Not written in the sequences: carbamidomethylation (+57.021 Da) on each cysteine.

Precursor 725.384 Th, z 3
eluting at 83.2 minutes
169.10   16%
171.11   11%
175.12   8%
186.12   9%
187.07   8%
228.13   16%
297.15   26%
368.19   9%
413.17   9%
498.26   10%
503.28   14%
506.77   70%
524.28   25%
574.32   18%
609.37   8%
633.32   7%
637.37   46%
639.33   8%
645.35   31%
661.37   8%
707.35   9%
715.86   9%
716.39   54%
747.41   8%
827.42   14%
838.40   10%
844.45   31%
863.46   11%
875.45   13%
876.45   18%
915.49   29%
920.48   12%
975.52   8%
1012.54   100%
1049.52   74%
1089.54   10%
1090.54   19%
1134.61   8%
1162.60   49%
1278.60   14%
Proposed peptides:
* LPQGQLPEGELPAQAAAGADLK (high, 99%)
Mods: none | Calculated monoisotopic mass: 2173.1379 Da | Bonds covered: 12 of 21 | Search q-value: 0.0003 | Organism: Cricetulus griseus | Peptide ends: one end was not made by the enzyme | Order taken from the database: L1-Q5, P7-E8, G18-K22
Annotation: y11 1012.54, b10 1049.52, y11++ 506.77, y8 716.39, b11 1162.60, b6 637.37, y9 844.45, y7 645.35, y10 915.49, int(PAQ) 297.15, b5 524.28, y6 574.32, int(PA) 169.10, y5 503.28, y9-NH3 827.42, b9 920.48, b8 863.46, y11-NH3++ 498.26, int(PAQA) 368.19, int(PEGE) 413.17, a6 609.37, int(EG) 187.07, a11 1134.61

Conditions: Taxon: Cricetulus griseus. Recorded for this sample: strain: CHO-K1 (monoclonal antibody producing); material: cells; medium: SFM-II; treatment: temperature shift to 31 °C. Proteins were proteolysed with trypsin. The instrument was Orbitrap Eclipse, and the fragmentation method was HCD.